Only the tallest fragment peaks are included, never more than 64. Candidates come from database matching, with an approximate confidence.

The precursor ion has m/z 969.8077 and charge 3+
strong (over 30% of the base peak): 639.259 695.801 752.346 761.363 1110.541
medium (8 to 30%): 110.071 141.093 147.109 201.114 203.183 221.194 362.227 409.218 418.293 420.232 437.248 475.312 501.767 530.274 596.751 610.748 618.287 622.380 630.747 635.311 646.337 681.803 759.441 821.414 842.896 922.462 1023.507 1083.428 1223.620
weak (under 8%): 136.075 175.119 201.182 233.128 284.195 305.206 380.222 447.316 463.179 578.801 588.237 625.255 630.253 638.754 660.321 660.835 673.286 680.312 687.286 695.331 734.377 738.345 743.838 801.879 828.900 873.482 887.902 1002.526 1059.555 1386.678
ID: [iTRAQ8plex]-GIFHNEGPYSDYISTTSVPEFSR (prob. 99%)
Modifications: an iTRAQ 8-plex tag on the N-terminus; Chemical formula: C124[13C]7H191N32[15N]O42; Theoretical neutral mass: 2906.4030 Da; Precursor mass error: -0.6 ppm; Share of listed intensity explained: 47%; Bond coverage: 18 of 22; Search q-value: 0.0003; Organism: Penaeus vannamei; Precursor neutral mass: 2906.401 Da
Peak identities:
ion	m/z
y1	175.119
y3	409.218
y5	635.311
y6	734.377
y7	821.414
y8	922.462
y9	1023.507
y10	1110.541
y11	1223.620
y12	1386.678
b1	362.227
b2	475.312
b3	622.380
b4	759.441
b4^2+	380.222
b5	873.482
b5^2+	437.248
b6	1002.526
b6^2+	501.767
b7	1059.555
b7^2+	530.274
b8^2+	578.801
b11^2+	761.363
b12^2+	842.896
y5-17	618.287
b10-17^2+	695.331
b11-18^2+	752.346
a2	447.316
internal-PYSD	463.179
Imm-H	110.071
Imm-Y	136.075

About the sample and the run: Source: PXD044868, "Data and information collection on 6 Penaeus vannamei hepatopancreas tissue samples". Source organism: Penaeus vannamei. Sample conditions: material: hepatopancreas; treatment: white spot syndrome virus infection; time: 12 h post infection. Proteolytic enzyme: trypsin. The instrument used was Q Exactive HF.